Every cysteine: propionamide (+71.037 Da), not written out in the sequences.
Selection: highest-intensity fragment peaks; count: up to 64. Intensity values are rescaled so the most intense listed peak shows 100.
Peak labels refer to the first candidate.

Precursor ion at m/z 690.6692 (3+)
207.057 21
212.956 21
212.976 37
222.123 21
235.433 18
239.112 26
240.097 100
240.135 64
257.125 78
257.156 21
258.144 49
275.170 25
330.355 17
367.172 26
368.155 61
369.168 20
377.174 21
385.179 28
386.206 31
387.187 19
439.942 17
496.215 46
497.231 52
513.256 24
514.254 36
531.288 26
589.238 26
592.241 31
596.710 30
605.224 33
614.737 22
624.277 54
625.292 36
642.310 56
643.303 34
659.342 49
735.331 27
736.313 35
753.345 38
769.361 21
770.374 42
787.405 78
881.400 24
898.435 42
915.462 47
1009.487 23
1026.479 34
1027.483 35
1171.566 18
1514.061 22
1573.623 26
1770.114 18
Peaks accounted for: 275.170 (y2+ +QK); 531.288 (y4+ +QQ); 659.342 (y5+ +Q); 787.405 (y6+ +Q); 915.462 (y7+ +Q); 1171.566 (y9+ +QQ); 258.144 (b2+ +EK); 387.187 (b3+ +E); 643.303 (b5+ +QQ); 1027.483 (b8+ +QQQ); 514.254 (b8++); 642.310 (b10++ +QQ); 770.374 (b12++ +QQ); 898.435 (b14++ +QQ); 386.206 (y3-NH3+); 1026.479 (y8-NH3+); 240.135 (b2-H2O+); 497.231 (b4-H2O+); 625.292 (b5-H2O+); 753.345 (b6-H2O+); 377.174 (b6-H2O++); 881.400 (b7-H2O+); 1009.487 (b8-H2O+); 257.125 (int QQ); 385.179 (int QQQ)
Suggested sequence: EKEQQQQQQQQQQQQK (0.99)
PTMs: none
Backbone bonds with an ion: 10 of 15
Protein: ATP-binding cassette sub-family F member 1 (ABCF1, E1BGH0)
Residues: 55-70
Organism: Bos taurus
Precursor neutral mass: 2068.986 Da

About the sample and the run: Origin (species): Bos taurus. Conditions of this sample: strain: German Holstein; material: kidney cortex and medulla; medium: total mixed ration, 15% crude protein. The protease here was trypsin. The peptides were measured on Q Exactive HF.